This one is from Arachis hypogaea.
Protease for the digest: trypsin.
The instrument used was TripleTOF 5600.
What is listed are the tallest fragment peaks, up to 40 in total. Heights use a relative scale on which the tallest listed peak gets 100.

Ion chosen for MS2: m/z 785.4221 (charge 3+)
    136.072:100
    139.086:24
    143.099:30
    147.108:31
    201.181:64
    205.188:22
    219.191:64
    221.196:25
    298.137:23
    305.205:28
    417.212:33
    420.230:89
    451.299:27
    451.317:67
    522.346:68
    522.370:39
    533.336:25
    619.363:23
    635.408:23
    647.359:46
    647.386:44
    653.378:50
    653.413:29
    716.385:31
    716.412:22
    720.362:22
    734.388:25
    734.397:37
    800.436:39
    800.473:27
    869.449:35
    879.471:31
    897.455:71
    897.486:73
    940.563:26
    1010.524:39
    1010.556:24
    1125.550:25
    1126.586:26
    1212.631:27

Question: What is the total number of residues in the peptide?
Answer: Length: 15 residues.

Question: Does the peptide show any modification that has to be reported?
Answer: Yes. Reportable: an iTRAQ 8-plex tag on the N-terminus and an iTRAQ 8-plex tag on K15.

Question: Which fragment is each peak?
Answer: 451.317: y1 +K[iTRAQ8plex]; 522.346: y2 +A; 800.473: y4 +FM; 647.359: b3 +[iTRAQ8plex]-DLN; 734.397: b4 +S; 897.455: b5 +Y; 1010.556: b6 +I; 716.385: b4-H2O; 619.363: a3

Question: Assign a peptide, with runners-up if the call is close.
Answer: [iTRAQ8plex]-DLNSYIDSTLQFMAK[iTRAQ8plex]
Match confidence: near certain

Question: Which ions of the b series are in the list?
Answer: b3, b4, b5 and b6.

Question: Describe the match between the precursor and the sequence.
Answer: The m/z should be 785.4222 in theory, so the error is -0.2 ppm.